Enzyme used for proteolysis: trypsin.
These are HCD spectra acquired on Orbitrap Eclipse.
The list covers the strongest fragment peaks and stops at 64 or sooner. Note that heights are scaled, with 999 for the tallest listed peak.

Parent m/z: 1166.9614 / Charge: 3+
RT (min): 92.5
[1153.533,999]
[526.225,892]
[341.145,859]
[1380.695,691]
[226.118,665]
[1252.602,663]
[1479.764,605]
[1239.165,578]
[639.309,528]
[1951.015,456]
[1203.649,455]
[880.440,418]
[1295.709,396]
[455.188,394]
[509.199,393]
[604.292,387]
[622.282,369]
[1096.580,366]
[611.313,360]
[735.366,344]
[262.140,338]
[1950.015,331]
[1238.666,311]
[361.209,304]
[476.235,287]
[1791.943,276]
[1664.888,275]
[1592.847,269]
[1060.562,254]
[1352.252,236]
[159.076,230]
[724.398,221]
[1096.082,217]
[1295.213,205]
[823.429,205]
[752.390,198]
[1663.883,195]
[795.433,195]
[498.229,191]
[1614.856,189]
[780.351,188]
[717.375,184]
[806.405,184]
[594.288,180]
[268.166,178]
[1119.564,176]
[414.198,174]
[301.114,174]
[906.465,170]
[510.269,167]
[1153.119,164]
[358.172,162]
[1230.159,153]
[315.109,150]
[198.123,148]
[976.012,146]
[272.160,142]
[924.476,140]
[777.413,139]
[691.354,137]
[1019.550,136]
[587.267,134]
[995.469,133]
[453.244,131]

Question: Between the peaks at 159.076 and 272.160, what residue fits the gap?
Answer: Gap of 113.084 observed, consistent with residue mass 113.084 for leucine or isoleucine (L/I).

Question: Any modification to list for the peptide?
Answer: No modifications to list.

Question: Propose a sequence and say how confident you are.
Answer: SALPQDNALLATLAGLGTGAAIVKVGTDYIQDVDK
Reliability: firm
Next best: none in contention

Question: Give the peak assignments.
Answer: 159.076 is b2, 198.123 is internal-PQ-CO, 226.118 is internal-PQ, 262.140 is y2, 272.160 is b3, 301.114 is internal-DNA, 341.145 is internal-PQD, 361.209 is y3, 414.198 is internal-DNAL, 455.188 is internal-PQDN, 476.235 is y4, 526.225 is internal-PQDNA, 587.267 is y5-NH3, 594.288 is b6-H2O, 604.292 is y5, 639.309 is internal-PQDNAL, 717.375 is y6, 780.351 is b8-NH3, 880.440 is y7, 995.469 is y8, 1060.562 is y21 2+, 1096.082 is y22 2+, 1096.580 is y22 2+ M+1, 1153.533 is y10, 1230.159 is y25-NH3 2+, 1238.666 is y25 2+, 1239.165 is y25 2+ M+1, 1252.602 is y11, 1295.213 is y26 2+, 1295.709 is y26 2+ M+1, 1380.695 is y12, 1479.764 is y13, 1592.847 is y14, 1663.883 is y15, 1664.888 is y15 M+1, 1791.943 is y17, 1950.015 is y19, 1951.015 is y19 M+1

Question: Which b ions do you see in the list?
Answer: b2 and b3.

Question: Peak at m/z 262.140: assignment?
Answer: The peak at m/z 262.140 is assigned to y2, which represents the last 2 residues (DK), charge 1+.